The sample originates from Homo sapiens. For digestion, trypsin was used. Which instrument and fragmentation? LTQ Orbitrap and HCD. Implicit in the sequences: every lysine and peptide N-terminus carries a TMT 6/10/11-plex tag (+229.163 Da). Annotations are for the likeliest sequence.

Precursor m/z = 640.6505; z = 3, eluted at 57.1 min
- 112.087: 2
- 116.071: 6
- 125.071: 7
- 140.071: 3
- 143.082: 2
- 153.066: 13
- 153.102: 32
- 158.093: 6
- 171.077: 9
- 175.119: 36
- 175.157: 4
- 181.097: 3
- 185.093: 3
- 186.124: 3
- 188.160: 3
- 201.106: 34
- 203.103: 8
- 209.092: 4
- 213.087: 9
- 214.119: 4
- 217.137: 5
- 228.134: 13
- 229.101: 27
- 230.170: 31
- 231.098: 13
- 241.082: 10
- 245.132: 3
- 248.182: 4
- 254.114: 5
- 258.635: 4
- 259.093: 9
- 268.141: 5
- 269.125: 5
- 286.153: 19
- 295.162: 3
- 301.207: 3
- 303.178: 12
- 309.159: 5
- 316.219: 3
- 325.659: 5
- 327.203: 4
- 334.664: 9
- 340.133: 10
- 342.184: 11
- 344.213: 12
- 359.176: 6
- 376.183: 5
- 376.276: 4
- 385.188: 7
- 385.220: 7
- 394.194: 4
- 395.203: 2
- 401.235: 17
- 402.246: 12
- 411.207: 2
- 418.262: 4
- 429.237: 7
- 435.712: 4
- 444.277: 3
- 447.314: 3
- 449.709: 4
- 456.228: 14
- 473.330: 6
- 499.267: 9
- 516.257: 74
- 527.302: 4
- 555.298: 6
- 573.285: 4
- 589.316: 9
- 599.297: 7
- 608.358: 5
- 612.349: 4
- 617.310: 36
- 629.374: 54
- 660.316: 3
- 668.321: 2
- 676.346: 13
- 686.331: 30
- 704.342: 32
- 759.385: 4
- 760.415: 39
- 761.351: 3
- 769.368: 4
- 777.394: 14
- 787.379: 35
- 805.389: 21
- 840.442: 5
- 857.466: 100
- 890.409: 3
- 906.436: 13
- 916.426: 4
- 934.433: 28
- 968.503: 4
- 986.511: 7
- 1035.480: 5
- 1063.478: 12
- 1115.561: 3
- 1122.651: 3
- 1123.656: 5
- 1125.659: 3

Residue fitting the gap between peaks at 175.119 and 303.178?
The peaks are 128.059 apart, matching glutamine (Q) with residue mass 128.059.

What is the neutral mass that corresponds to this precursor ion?
Neutral mass = 3 × (m/z − 1.00728) = 1918.930 Da.

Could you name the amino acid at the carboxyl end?
R, that is, arginine.

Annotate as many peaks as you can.
ion	m/z
y1+	175.12
y2+	303.18
y3+	402.25
y5+	629.37
y6+	760.42
y7+	857.47
y7++	429.24
y8+	986.51
y9+	1115.56
b1+	344.21
b2+	401.24
b3+	516.26
b4+	617.31
b5+	704.34
b6+	805.39
b7+	934.43
b8+	1063.48
y1-NH3+	158.09
y2-NH3+	286.15
y3-NH3+	385.22
y4-NH3+	499.27
y5-NH3+	612.35
y7-NH3+	840.44
y8-H2O+	968.50
b4-H2O+	599.30
b5-H2O+	686.33
b6-H2O+	787.38
b7-H2O+	916.43
a1+	316.22
a4+	589.32
a5+	676.35
a6+	777.39
a7+	906.44
a8+	1035.48
internal-NV-CO	186.12
internal-PM-CO	201.11
internal-TE-CO	203.10
internal-TE-H2O	213.09
internal-NV	214.12
internal-ML-CO	217.14
internal-LN	228.13
internal-PM	229.10
internal-TE	231.10
internal-EE-H2O	241.08
internal-ML	245.13
internal-EE	259.09
internal-LNV	327.20
internal-PML	342.18
internal-MLN	359.18
internal-PMLN	456.23
internal-PMLNV	555.30
R-NH3 immonium	112.09
tag ion	230.17

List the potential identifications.
NGDTSTEEPMLNVQR
Reliability: near certain

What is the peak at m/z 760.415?
Peak at m/z 760.415, assigned y6+: the last 6 residues (MLNVQR), charge 1+.

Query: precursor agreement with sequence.
m/z calculated: 640.6492. Resulting error: +2.0 ppm.

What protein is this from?
Small ribosomal subunit protein mS34 (MRPS34, P82930), residues 181 to 195.

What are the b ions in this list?
b1, b2, b3, b4, b5, b6, b7 and b8.